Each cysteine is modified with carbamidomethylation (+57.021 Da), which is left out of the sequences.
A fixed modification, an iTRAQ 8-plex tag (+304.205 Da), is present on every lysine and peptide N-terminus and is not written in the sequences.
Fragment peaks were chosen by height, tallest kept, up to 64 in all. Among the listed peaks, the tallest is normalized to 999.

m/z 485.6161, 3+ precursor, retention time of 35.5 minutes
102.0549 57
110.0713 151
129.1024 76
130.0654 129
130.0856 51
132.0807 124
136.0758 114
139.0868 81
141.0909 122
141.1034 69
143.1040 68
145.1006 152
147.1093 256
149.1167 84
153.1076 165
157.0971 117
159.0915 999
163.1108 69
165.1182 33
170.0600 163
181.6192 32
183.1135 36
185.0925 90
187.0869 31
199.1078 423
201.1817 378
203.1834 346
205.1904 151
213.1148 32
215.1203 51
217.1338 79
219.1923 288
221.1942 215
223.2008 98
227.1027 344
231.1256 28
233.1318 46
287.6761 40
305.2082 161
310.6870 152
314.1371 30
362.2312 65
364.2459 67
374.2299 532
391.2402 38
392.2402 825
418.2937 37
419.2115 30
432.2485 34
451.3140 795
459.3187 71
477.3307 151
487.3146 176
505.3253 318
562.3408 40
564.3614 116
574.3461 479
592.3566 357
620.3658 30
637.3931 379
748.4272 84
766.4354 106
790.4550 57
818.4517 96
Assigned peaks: 451.31 = y1 +K, 637.39 = y2 +W, 766.44 = y3 +E, 432.25 = y4^2 +P, 392.24 = b1 +S, 505.33 = b2 +I, 592.36 = b3 +S, 818.45 = b5 +PE, 620.37 = y2-NH3, 310.69 = y2-NH3^2, 748.43 = y3-H2O, 487.31 = b2-H2O, 574.35 = b3-H2O, 364.25 = a1, 477.33 = a2, 564.36 = a3, 790.46 = a5, 157.10 = int SP-CO, 185.09 = int SP, 199.11 = int PE-CO, 227.10 = int PE, 102.05 = imm(E), 159.09 = imm(W), 305.21 = whole tag
Assignment: SISPEWK - 0.99
Theoretical neutral mass: 1453.8390 Da | Precursor error: -8.6 ppm | Explained intensity: 58% | Observed mass: 1453.826 Da | Residues whose order the peaks leave open: none

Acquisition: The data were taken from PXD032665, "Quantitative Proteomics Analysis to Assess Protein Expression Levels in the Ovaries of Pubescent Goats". The biological material was derived from Capra hircus. Sample conditions: strain: Anhui white goat; material: ovary; itraq mix: prepubertal and pubertal ovaries. The proteins underwent trypsin digestion. What were the spectra measured on? Q Exactive HF.